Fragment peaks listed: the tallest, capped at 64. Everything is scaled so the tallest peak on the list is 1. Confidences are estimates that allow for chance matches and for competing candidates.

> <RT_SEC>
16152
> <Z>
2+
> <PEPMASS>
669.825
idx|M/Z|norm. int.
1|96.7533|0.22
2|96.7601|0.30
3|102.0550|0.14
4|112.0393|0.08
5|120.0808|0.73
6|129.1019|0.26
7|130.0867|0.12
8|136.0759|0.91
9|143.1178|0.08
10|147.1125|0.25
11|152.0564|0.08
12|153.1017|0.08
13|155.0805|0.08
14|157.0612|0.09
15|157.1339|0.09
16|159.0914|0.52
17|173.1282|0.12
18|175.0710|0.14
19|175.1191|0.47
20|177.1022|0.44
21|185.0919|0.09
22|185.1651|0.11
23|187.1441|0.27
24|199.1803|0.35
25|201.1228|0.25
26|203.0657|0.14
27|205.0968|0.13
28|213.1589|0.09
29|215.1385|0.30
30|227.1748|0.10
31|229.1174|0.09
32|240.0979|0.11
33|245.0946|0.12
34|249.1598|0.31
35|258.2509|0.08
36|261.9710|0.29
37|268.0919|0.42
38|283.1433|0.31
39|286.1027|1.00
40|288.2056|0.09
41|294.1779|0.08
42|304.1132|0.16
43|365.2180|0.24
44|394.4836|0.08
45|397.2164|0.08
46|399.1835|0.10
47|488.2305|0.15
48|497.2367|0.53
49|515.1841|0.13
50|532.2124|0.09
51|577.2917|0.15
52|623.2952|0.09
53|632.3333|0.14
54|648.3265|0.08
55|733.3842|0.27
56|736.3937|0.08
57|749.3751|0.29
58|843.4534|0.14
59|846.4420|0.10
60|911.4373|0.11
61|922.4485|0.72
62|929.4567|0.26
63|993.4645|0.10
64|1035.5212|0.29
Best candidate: DSTLGEIEEAFK - confident
Chemical formula: C58H91N13O23
Monoisotopic mass: 1337.6351 Da
Bonds covered: 8 of 11
Precursor neutral mass: 1337.635 Da
Residues whose order the peaks leave open: D1-S2, G5-E6
Peak labels:
  102.0550 E immonium
  120.0808 F immonium
  129.1019 y1-H2O
  130.0867 y1-NH3
  147.1125 y1
  175.0710 a2
  203.0657 b2
  286.1027 b3-H2O
  294.1779 y2
  304.1132 b3
  365.2180 y3
  399.1835 b4-H2O
  623.2952 y5
  736.3937 y6
  922.4485 y8
  1035.5212 y9

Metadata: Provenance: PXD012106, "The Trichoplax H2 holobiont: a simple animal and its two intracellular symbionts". Source organism: Trichoplax sp. H2. Experimental condition: material: whole animals. Protease for the digest: trypsin. Mass spectrometer Q Exactive, fragmentation HCD.